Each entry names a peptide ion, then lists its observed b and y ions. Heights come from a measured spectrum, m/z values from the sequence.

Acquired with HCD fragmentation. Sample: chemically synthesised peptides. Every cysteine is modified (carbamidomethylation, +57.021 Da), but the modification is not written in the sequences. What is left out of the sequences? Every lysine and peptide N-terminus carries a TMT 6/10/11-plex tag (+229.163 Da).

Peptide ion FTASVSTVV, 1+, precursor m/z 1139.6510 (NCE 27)
377.239 19 b1
478.286 18 b2
549.323 34 b3
636.355 43 b4
735.424 87 b5
822.456 48 b6
923.504 64 b7
1022.572 100 b8

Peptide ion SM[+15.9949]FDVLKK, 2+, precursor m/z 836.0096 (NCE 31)
317.202 44 b1
376.276 79 y1
464.238 18 b2
473.347 73 y4++
530.860 7 y5++
611.306 7 b3
648.375 8 b7++
726.333 54 b4
733.534 43 y2
825.401 12 b5
846.618 36 y3
938.485 9 b6
945.686 100 y4
1060.713 18 y5
1207.781 13 y6
1295.743 8 b7

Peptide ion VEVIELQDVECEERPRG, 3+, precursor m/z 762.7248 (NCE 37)
243.151 36 y4++
307.672 27 y5++
329.193 35 y3
329.239 20 b1
372.193 4 y6++
452.209 27 y7++
458.281 42 b2
485.294 11 y4
516.730 5 y8++
557.350 67 b3
566.264 93 y9++
614.337 7 y5
623.778 7 y10++
670.434 58 b4
687.807 4 y11++
743.379 4 y6
744.349 27 y12++
799.476 100 b5
808.870 5 y13++
865.412 11 y14++
903.410 7 y7
912.560 25 b6
914.947 13 y15++
979.468 24 y16++
1032.453 5 y8
1040.619 5 b7
1131.521 7 y9
1155.646 25 b8
1246.548 4 y10
1254.714 2 b9
1374.607 2 y11
1383.757 2 b10

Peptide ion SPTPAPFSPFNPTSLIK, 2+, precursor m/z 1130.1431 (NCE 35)
317.202 66 b1
376.276 71 y1
414.255 3 b2
489.360 38 y2
515.303 64 b3
602.444 21 y3
612.355 3 b4
623.374 3 y9++
666.890 3 y10++
683.393 75 b5
689.476 23 y4
780.445 4 b6
788.950 11 y12++
790.524 5 y5
872.995 14 y14++
887.576 100 y6
923.519 1 y15++
927.514 22 b7
972.046 12 y16++
1001.619 22 y7
1014.546 41 b8
1148.688 5 y8
1245.740 66 y9
1258.667 11 b10
1332.772 23 y10
1372.710 36 b11
1479.841 5 y11
1570.810 4 b13
1576.894 53 y12
1647.931 5 y13
1657.842 4 b14
1744.984 25 y14
1770.926 4 b15
1846.031 3 y15
1884.010 5 b16
1943.084 8 y16

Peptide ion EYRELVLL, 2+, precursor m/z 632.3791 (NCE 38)
132.102 11 y1
245.186 36 y2
344.254 2 y3
359.213 25 b1
404.214 46 b4++
460.756 62 b5++
510.290 100 b6++
522.276 7 b2
566.832 77 b7++
678.377 3 b3
742.482 4 y6
807.420 4 b4
905.545 28 y7
920.504 11 b5
1019.572 21 b6
1132.656 3 b7

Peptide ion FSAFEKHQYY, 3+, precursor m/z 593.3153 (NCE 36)
182.081 6 y1
345.145 3 y2
377.239 5 b1
464.271 7 b2
535.308 19 b3
584.842 100 b6++
610.262 1 y4
653.371 35 b7++
682.376 12 b4
717.401 4 b8++
811.419 12 b5